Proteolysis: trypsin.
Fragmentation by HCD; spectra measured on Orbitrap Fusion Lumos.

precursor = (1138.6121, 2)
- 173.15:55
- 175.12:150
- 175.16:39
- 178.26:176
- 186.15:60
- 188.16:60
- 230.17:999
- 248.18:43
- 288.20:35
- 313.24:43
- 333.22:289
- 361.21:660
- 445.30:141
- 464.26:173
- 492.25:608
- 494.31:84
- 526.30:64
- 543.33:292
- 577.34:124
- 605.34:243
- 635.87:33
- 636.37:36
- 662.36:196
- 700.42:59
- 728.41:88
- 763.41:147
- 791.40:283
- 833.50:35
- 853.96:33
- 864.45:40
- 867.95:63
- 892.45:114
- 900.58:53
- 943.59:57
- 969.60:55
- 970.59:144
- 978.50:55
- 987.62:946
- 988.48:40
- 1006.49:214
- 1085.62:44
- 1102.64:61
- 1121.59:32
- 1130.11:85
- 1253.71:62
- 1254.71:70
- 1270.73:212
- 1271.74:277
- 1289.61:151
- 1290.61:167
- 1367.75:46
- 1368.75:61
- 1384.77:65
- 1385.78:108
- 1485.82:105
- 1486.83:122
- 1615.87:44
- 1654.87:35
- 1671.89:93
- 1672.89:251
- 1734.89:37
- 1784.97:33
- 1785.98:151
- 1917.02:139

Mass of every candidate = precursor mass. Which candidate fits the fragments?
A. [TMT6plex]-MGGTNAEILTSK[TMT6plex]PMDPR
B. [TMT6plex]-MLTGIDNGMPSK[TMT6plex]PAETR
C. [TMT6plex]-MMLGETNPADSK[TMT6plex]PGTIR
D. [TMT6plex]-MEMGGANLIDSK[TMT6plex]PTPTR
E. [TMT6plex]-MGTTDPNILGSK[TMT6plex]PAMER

Answer: C

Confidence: very strong, 99%
Fragment matches:
  175.12 y1
  230.17 tag ion
  288.20 y2
  333.22 a1
  361.21 b1
  445.30 internal-SK[TMT6plex]
  464.26 a2
  492.25 b2
  526.30 y5-NH3
  543.33 y5
  577.34 a3
  605.34 b3
  635.87 y10^2
  636.37 y10^2 13C
  662.36 b4
  728.41 internal-PADSK[TMT6plex]
  763.41 a5
  791.40 b5
  864.45 a6
  892.45 b6
  900.58 y6
  969.60 y7-H2O
  970.59 y7-NH3
  978.50 a7
  987.62 y7
  988.48 b7-H2O
  1006.49 b7
  1085.62 y8-NH3
  1102.64 y8
  1130.11 precursor-NH3^2
  1253.71 y10-NH3
  1254.71 y10-NH3 13C
  1270.73 y10
  1271.74 y10 13C
  1289.61 b10
  1290.61 b10 13C
  1367.75 y11-NH3
  1368.75 y11-NH3 13C
  1384.77 y11
  1385.78 y11 13C
  1485.82 y12
  1486.83 y12 13C
  1654.87 y14-NH3
  1671.89 y14
  1784.97 y15